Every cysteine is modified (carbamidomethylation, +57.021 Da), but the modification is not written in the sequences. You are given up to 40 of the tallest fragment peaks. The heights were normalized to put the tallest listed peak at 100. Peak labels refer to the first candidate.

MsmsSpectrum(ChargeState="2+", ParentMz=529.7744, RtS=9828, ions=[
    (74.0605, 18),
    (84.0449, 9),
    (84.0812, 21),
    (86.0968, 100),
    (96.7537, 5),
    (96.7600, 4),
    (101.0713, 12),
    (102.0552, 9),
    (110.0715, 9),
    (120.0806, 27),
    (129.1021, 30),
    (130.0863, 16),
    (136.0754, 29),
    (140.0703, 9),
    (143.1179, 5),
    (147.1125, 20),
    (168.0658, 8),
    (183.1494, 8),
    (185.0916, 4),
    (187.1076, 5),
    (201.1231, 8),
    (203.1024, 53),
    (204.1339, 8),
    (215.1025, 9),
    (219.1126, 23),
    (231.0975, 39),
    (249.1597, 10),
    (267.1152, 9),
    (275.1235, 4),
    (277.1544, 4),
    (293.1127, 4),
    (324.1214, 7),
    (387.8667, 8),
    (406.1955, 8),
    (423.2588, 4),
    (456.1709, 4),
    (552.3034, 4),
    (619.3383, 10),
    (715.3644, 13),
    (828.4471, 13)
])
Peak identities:
a1 74.06
Imm-E-H2O 84.04
Imm-K-NH3 84.08
Imm-L/I 86.10
Imm-E 102.06
y1-H2O 129.10
y1-NH3 130.09
Imm-Y 136.08
y1 147.11
a2 203.10
b2 231.10
internal-LY-CO 249.16
internal-LY 277.15
internal-YE 293.11
internal-ELY 406.20
y3 423.26
y4 552.30
y5 715.36
y6 828.45
Peptide matches:
1. TELYEYIK | 99%
Modifications: none; Chemical formula: C50H75N9O16; Precursor error: +1.0 ppm; Share of listed intensity explained: 68%; Bonds covered: 5 of 7; Residues whose order the peaks leave open: T1-E2, Y6-I7

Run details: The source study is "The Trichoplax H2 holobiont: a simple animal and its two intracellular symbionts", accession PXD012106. The sample under study is from Trichoplax sp. H2. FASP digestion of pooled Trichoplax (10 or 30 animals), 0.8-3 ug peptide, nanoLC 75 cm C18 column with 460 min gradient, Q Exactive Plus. Conditions of this sample: material: whole animals. Proteins were proteolysed with trypsin. Fragmentation method: HCD.